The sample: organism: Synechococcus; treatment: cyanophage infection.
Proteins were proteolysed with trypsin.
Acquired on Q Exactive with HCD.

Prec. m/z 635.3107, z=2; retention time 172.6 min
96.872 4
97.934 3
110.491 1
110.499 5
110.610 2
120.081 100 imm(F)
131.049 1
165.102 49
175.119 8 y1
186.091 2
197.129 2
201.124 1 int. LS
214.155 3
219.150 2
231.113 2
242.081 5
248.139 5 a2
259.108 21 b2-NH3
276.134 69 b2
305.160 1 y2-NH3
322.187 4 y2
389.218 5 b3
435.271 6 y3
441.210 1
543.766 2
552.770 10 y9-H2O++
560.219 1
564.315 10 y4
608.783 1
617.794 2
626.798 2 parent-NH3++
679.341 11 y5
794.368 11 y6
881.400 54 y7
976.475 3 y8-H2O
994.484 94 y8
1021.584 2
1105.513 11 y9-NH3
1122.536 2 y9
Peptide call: FQLSDDELFR
Chance of being right: 99%
Next best: none
Elemental formula: C57H84N14O19 | Precursor mass error: +2.5 ppm | Bonds covered: 9 of 9